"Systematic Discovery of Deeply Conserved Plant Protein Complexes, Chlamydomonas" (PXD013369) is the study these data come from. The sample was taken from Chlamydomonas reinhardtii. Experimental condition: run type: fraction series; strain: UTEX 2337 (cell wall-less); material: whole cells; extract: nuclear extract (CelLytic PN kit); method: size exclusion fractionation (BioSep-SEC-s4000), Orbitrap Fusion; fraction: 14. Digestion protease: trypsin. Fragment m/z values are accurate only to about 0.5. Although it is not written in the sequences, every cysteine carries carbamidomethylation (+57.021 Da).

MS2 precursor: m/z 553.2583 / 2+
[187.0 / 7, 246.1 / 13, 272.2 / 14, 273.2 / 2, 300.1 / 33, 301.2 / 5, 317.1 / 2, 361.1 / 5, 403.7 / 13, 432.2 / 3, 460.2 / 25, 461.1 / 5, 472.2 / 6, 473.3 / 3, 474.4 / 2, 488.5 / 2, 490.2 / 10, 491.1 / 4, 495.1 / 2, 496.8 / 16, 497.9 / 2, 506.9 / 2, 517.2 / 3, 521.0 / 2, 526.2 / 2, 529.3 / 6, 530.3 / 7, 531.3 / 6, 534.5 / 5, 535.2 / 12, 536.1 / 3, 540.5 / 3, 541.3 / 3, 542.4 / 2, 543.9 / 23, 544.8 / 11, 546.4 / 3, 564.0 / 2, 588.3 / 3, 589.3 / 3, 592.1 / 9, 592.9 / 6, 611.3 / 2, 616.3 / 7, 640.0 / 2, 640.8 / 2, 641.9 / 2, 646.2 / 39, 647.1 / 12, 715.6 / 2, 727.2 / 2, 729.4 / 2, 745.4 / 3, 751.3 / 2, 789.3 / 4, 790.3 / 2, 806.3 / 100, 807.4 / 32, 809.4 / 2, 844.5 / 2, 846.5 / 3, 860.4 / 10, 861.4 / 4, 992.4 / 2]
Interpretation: LWCGVEDAR (prob. 0.99)
Modified residues: only the fixed ones
Elemental formula: C47H72N14O15S
Theoretical neutral mass: 1104.5022 Da
Error: -0.2 ppm
Matched intensity: 69%
Cleavages seen: 7 of 8
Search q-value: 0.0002
From protein: Pherophorin domain-containing protein (CHLRE_16g693300v5, A0A2K3CSG0)
Species: Chlamydomonas reinhardtii
Measured neutral mass: 1104.502 Da
Order not shown by the fragments: A8-R9
Labelled peaks:
[187.0 / 7 none, 246.1 / 13 y2, 272.2 / 14 a2, 273.2 / 2 none, 300.1 / 33 b2, 301.2 / 5 none, 317.1 / 2 none, 361.1 / 5 y3, 403.7 / 13 y7²⁺, 432.2 / 3 a3, 460.2 / 25 b3, 461.1 / 5 b3 13C, 472.2 / 6 y4-H2O, 473.3 / 3 none, 474.4 / 2 none, 488.5 / 2 none, 490.2 / 10 y4, 491.1 / 4 y4 13C, 495.1 / 2 none, 496.8 / 16 y8²⁺, 497.9 / 2 none, 506.9 / 2 none, 517.2 / 3 b4, 521.0 / 2 none, 526.2 / 2 none, 529.3 / 6 none, 530.3 / 7 none, 531.3 / 6 none, 534.5 / 5 none, 535.2 / 12 none, 536.1 / 3 none, 540.5 / 3 none, 541.3 / 3 none, 542.4 / 2 none, 543.9 / 23 none, 544.8 / 11 none, 546.4 / 3 none, 564.0 / 2 none, 588.3 / 3 none, 589.3 / 3 y5, 592.1 / 9 none, 592.9 / 6 none, 611.3 / 2 none, 616.3 / 7 b5, 640.0 / 2 none, 640.8 / 2 none, 641.9 / 2 none, 646.2 / 39 y6, 647.1 / 12 y6 13C, 715.6 / 2 none, 727.2 / 2 none, 729.4 / 2 none, 745.4 / 3 b6, 751.3 / 2 none, 789.3 / 4 y7-NH3, 790.3 / 2 y7-NH3 13C, 806.3 / 100 y7, 807.4 / 32 y7 13C, 809.4 / 2 none, 844.5 / 2 none, 846.5 / 3 none, 860.4 / 10 b7, 861.4 / 4 b7 13C, 992.4 / 2 none]